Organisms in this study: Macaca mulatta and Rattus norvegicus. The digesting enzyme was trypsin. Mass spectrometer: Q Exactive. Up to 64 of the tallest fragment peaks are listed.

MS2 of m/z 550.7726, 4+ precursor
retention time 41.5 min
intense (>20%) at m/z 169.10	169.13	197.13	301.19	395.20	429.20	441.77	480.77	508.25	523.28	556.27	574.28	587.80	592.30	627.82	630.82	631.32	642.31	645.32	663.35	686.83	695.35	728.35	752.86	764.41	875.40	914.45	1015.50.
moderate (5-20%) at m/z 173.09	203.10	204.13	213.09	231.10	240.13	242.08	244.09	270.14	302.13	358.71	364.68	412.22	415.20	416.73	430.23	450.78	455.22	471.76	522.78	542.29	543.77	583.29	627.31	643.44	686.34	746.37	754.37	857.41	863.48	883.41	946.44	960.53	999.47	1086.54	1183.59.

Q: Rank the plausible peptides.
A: {"KGEGTTATEAAPATGSKPDEPGK": 0.99}

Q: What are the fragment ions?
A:
169.10: b2-NH3
173.09: internal TA
203.10: internal TT
204.13: y2
213.09: internal PD
231.10: internal TE
240.13: internal AAP
244.09: internal GEG
270.14: internal PAT
301.19: y3
302.13: internal ATE
364.68: b8-H2O²⁺
395.20: y12³⁺
412.22: y4-H2O
429.20: b9-H2O²⁺
430.23: y4
455.22: b5-H2O
508.25: y10²⁺
542.29: internal PATGSK
543.77: y11²⁺
556.27: b6-H2O
574.28: b6
583.29: y12-H2O²⁺
592.30: y12²⁺
627.31: b7-H2O
627.82: y13²⁺
642.31: y6
645.32: b7
728.35: b8-H2O
746.37: b8
875.40: b9
914.45: y9
946.44: b10
999.47: b11-H2O
1015.50: y10
1086.54: y11
1183.59: y12

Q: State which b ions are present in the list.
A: b6, b7, b8, b9 and b10.

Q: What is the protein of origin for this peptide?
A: Neuromodulin (EGK_11312, G7MKD0, Macaca mulatta), residues 118 to 140.